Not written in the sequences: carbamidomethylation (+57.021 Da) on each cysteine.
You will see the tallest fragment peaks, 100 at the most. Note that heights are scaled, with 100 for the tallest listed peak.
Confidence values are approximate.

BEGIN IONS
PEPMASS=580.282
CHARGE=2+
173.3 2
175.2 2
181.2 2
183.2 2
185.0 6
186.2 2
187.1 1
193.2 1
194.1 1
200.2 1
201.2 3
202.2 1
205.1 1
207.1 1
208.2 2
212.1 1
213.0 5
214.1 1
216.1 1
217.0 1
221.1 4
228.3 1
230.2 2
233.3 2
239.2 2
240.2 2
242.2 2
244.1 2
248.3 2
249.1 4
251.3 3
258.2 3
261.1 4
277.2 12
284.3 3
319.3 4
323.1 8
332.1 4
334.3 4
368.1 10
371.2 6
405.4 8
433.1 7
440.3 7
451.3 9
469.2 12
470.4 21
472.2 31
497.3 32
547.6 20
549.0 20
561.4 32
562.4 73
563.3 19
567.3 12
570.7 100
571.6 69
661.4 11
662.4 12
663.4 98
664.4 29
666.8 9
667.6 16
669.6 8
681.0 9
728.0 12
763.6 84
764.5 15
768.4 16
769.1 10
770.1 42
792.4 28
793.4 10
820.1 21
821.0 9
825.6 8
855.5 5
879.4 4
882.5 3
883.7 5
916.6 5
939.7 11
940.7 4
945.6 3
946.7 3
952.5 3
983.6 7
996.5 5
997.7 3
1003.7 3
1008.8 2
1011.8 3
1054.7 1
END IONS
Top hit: YGFEPTQEGK(+4)
Confidence in the match: 0.95
Modified residues: a SILAC label on K10
Calculated monoisotopic mass: 1158.5495 Da
Backbone bonds with an ion: 5 of 9
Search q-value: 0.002
Protein's organism: Homo sapiens
Neutral mass: 1158.549 Da
Annotation:
663.4 y6
497.3 b4
664.4 y6 M+1
792.4 y7
470.4 y8^2
469.2 a4
939.7 y8
793.4 y7 M+1
368.1 b3
996.5 y9
319.3 y3-H2O
221.1 b2
940.7 y8 M+1
997.7 y9 M+1
952.5 b8

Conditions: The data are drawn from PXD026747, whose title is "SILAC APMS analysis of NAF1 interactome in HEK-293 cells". This one is from Homo sapiens. Recorded for this sample: strain: Flp-In T-REx 293; material: cells; time: 3 h induction. Cleaved with trypsin. Run on LTQ Orbitrap Elite. Fragment m/z values are accurate only to about 0.5.